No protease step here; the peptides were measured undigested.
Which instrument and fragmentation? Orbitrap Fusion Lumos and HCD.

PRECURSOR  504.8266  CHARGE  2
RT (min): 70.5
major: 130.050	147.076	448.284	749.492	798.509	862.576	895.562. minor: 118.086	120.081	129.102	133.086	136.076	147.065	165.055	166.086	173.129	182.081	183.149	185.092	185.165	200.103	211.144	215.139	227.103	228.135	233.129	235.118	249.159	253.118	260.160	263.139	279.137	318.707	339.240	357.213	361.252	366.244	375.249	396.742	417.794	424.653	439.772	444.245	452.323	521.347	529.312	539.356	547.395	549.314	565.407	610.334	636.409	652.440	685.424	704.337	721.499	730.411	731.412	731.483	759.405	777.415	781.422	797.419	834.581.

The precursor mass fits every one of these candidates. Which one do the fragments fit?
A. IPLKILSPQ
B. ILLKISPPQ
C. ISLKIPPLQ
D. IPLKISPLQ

Chosen: D (IPLKISPLQ).

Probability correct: 99%
Fragment ions:
mz,ion
147.076,y1
260.160,y2
357.213,y3
444.245,y4
685.424,y6
798.509,y7
895.562,y8
448.284,y8(2+)
211.144,b2
452.323,b4
565.407,b5
652.440,b6
749.492,b7
375.249,b7(2+)
862.576,b8
130.050,y1-17
439.772,y8-17(2+)
547.395,b5-18
731.483,b7-18
366.244,b7-18(2+)
183.149,a2
721.499,a7
834.581,a8
185.092,int(SP)
339.240,int(PLK)
539.356,int(PLKIS)
636.409,int(PLKISP)